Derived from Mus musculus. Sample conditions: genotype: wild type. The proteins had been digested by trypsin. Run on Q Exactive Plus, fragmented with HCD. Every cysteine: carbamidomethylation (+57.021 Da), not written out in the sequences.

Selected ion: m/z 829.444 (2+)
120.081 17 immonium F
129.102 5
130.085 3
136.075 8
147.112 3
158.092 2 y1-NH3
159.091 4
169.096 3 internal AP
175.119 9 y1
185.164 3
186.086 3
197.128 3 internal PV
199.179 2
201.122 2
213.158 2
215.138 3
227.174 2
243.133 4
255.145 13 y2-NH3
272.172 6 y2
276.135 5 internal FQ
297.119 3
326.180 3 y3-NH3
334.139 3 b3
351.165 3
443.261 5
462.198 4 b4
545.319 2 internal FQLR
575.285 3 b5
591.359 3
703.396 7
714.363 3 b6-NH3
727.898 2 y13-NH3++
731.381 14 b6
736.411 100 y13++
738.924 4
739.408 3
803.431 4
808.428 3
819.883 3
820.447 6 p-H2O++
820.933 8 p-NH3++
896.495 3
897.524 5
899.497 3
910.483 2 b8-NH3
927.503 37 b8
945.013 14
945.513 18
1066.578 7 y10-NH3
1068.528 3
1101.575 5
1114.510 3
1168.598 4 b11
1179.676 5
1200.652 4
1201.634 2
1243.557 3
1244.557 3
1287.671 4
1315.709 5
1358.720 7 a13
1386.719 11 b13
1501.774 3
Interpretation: ADFQLRPVPSGFAPR
Confidence in the match: 99%
Modifications: none
Elemental formula: C76H116N22O20
Monoisotopic mass: 1656.8736 Da
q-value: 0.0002
Order not shown by the fragments: A1-D2, P7-V8, P9-G11, F12-A13